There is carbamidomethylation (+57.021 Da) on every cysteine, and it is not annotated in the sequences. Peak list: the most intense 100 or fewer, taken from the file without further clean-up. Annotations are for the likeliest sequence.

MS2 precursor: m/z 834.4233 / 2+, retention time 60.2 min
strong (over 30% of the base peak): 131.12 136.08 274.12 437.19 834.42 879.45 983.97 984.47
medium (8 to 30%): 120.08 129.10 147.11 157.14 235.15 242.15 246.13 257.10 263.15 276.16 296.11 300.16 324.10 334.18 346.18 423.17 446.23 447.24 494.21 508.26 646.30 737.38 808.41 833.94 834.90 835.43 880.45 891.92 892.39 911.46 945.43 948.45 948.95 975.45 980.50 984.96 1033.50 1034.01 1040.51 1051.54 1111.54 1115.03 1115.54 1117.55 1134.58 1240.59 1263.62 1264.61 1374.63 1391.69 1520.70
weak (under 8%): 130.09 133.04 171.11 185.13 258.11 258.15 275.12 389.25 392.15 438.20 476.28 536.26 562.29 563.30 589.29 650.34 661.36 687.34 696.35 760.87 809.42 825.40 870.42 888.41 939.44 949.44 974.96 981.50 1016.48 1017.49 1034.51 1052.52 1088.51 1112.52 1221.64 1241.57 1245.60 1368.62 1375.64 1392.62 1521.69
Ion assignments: [(129.10, "y1-H2O"), (130.09, "y1-NH3"), (136.08, "Y immonium"), (147.11, "y1"), (258.15, "y3-NH3"), (661.36, "y7"), (825.40, "prec-H2O^2+"), (834.42, "prec^2+"), (911.46, "y9"), (1040.51, "y10"), (1111.54, "y11"), (1240.59, "y12"), (1368.62, "y13")]
Hits:
  VSIQEAESYAESVGAK [very likely]
Modifications: none
Molecular formula: C71H114N18O28
Theoretical neutral mass: 1666.8050 Da
Intensity explained: 15%
Backbone bonds with an ion: 7 of 15
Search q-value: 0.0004
Protein match: Ras-related protein Rab-21 (RAB21, Q9UL25)
Location: 142-157
Protein's organism: Homo sapiens
Observed mass: 1666.832 Da

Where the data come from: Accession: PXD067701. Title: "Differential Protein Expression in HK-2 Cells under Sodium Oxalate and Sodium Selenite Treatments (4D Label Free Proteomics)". Sample species: Homo sapiens. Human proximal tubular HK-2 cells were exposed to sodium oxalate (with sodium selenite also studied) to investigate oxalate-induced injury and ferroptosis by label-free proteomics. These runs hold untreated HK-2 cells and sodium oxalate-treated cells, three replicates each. The sample: strain: HK-2; material: cells. Enzyme: trypsin. Setup: Q Exactive, HCD.